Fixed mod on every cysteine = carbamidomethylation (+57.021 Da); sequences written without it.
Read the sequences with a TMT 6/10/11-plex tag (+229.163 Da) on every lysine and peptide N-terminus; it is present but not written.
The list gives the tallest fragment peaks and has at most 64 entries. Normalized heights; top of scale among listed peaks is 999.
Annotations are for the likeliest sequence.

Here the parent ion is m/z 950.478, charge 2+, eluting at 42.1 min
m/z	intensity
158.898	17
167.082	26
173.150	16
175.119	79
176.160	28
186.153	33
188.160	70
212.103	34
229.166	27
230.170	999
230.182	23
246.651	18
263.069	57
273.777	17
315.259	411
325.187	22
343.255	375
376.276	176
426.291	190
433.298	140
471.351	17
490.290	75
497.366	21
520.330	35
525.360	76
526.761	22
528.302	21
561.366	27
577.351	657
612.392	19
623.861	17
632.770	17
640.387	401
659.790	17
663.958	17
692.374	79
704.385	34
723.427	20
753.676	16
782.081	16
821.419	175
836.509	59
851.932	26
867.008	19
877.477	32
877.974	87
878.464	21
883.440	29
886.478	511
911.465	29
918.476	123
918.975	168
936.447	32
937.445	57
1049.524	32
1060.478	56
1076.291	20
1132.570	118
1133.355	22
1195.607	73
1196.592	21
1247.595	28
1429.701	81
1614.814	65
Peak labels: y1 +K 376.28; y2 +G 433.30; y3 +S 520.33; y4 +G 577.35; y5 +D 692.37; y6 +E 821.42; y7 +D 936.45; y8 +L 1049.52; b1 +I 343.26; b2 +M[+15.9949] 490.29; b4 +VD 704.39; y9-CH4SO 1132.57; y10-CH4SO 1247.60; b2-CH4SO 426.29; b3-CH4SO 525.36; b4-CH4SO 640.39; a1 315.26; a3 561.37; prec-CH4SO 2+ 918.48; intact tag 230.17; prec-CH4SO 2+ isotope 918.98
Sequences that fit: {"IM[+15.9949]VDM[+15.9949]LDEDGSGK": "99%"}
Formula: C73[13C]8H136N16[15N]2O29S2; Calculated monoisotopic mass: 1898.9371 Da; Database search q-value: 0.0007; Protein match: Calpain-2 catalytic subunit (Capn2, O08529); Position in protein: 579-591; Organism: Mus musculus

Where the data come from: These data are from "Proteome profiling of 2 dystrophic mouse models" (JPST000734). The specimen is from Mus musculus. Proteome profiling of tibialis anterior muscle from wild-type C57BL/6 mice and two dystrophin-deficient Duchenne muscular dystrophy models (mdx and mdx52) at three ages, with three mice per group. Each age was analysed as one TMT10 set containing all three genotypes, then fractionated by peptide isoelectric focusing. Recorded for this sample: strain: C57BL/6 background; material: tibialis anterior muscle; health: mixed: healthy and Duchenne muscular dystrophy models; time: 80 weeks of age; multiplexed genotypes: wild type, mdx, mdx52 (3 mice each); fraction: IEF fraction 07. Proteins were proteolysed with trypsin. These are HCD spectra acquired on Q Exactive.